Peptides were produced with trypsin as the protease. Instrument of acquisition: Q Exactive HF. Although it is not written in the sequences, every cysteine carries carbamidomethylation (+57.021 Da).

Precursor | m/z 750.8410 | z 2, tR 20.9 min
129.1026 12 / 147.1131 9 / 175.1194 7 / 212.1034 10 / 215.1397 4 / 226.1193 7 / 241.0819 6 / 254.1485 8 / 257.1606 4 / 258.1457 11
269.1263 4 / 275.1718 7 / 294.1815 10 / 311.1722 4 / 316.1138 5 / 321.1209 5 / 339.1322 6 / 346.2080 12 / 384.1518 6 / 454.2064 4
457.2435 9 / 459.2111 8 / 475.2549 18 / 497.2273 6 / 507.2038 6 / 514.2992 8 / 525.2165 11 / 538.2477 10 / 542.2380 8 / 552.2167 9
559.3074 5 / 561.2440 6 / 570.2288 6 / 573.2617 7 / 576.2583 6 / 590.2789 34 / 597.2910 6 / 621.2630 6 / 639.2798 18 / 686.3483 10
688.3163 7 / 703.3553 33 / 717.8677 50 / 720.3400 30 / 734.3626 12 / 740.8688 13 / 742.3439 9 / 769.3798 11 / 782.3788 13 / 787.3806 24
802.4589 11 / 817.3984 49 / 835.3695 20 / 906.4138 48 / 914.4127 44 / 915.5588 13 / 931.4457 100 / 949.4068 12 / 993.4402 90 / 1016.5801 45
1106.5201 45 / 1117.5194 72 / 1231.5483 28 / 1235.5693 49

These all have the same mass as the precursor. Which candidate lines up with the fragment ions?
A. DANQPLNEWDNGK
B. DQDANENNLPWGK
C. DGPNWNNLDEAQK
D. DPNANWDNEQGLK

DGPNWNNLDEAQK, option C. Ion types: b and y; matched: 1 for A, 1 for B, 12 for C and 1 for D.

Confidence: confident
Identified fragments: y(8) (931.4457) | y(9) (1117.5194) | y(7) (817.3984) | y(8)-NH3 (914.4127) | y(5) (590.2789) | y(6) (703.3553) | y(10) (1231.5483) | y(4) (475.2549) | y(1)-H2O (129.1026) | y(3) (346.2080) | y(2)-NH3 (258.1457) | y(6)-NH3 (686.3483) | y(4)-H2O (457.2435) | y(1) (147.1131) | b(5)-H2O (552.2167) | a(5) (542.2380) | y(2) (275.1718) | y(5)-NH3 (573.2617) | b(5) (570.2288) | b(4) (384.1518) | DEA internal (316.1138) | GPN internal (269.1263) | y(2)-H2O (257.1606)